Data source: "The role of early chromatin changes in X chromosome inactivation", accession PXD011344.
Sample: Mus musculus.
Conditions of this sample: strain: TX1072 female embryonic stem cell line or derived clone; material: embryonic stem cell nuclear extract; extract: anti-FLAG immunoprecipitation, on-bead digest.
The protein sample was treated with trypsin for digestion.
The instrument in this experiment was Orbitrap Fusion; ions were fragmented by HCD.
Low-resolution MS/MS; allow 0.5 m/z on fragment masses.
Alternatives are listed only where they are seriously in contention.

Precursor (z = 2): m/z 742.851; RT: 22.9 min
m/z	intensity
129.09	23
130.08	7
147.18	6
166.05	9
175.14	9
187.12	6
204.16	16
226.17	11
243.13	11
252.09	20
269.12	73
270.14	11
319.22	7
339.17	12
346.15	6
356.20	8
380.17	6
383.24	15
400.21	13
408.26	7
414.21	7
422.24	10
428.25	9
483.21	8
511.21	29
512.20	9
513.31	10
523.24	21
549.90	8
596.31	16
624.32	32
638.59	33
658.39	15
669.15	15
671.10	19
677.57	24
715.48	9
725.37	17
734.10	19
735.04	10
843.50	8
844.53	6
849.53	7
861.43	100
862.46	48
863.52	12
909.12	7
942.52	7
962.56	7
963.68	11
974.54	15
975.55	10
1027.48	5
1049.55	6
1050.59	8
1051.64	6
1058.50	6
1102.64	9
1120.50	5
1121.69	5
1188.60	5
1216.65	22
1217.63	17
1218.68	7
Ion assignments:
| m/z | ion |
|---|---|
| 129.09 | y1-H2O |
| 147.18 | y1 |
| 187.12 | y2-NH3 |
| 204.16 | y2 |
| 252.09 | b2-NH3 |
| 269.12 | b2 |
| 319.22 | y3 |
| 383.24 | b3 |
| 422.24 | y4 |
| 483.21 | a4 |
| 511.21 | b4 |
| 512.20 | b4 iso1 |
| 523.24 | y5 |
| 596.31 | a5 |
| 624.32 | b5 |
| 677.57 | y12^2+ |
| 734.10 | precursor-H2O^2+ |
| 843.50 | y8-H2O |
| 844.53 | y8-H2O iso1 |
| 849.53 | b7 |
| 861.43 | y8 |
| 862.46 | y8 iso1 |
| 962.56 | b8 |
| 974.54 | y9 |
| 975.55 | y9 iso1 |
| 1102.64 | y10 |
| 1216.65 | y11 |
| 1217.63 | y11 iso1 |
Call: MHNQIPQITCDGK
ID confidence: secure
Modified residues: none; Chemical formula: C61H101N19O20S2; Share of listed intensity explained: 62%; Cleavages seen: 11 of 12; Source protein: ATP-dependent RNA helicase DDX1 (Ddx1, Q91VR5); Protein positions: 387-399; Species: Mus musculus; Measured neutral mass: 1483.687 Da